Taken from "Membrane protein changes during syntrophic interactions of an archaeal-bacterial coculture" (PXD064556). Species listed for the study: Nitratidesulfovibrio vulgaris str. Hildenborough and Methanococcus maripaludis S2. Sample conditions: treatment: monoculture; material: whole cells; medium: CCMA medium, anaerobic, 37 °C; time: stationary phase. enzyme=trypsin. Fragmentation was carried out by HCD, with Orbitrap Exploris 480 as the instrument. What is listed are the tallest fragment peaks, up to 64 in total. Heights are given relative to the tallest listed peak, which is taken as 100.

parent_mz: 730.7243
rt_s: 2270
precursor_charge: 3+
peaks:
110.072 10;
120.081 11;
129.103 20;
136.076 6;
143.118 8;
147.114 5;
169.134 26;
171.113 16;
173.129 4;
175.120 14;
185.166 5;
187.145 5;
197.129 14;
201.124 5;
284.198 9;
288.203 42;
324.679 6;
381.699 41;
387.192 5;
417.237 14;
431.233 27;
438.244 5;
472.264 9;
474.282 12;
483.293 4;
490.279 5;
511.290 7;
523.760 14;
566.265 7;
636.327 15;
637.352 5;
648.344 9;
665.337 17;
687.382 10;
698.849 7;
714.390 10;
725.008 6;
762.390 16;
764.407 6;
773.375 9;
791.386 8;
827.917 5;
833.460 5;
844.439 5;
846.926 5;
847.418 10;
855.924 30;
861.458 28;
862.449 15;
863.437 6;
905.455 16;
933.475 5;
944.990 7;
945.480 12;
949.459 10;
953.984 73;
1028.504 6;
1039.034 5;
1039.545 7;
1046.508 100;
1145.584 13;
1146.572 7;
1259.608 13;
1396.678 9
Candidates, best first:
1. LGLPVGSGIHNVPSAWDW(ox)LR	uncertain
2. LGLPVGSGIHNVPSAW(ox)DWLR	outside chance
The doubt is over which residue is modified.
Peak assignments, assuming the first: y1 175.120, y2 288.203, y3 490.279, y5 791.386, y7 949.459, y8 1046.508, y8(2+) 523.760, y9 1145.584, y10 1259.608, y11 1396.678, y11(2+) 698.849, y15(2+) 855.924, y16(2+) 905.455, y17(2+) 953.984, y17(3+) 636.327, y19(2+) 1039.034, b2 171.113, b3 284.198, y3-H2O 472.264, y5-H2O 773.375, y5-H2O(2+) 387.192, y8-H2O 1028.504, y15-H2O(2+) 846.926, y15-NH3(2+) 847.418, y17-H2O(2+) 944.990, y17-NH3(2+) 945.480, a2 143.118, int PV-CO 169.134, int PV 197.129, int PVGSGI 511.290, imm(H) 110.072, y19(2+) M+1 1039.545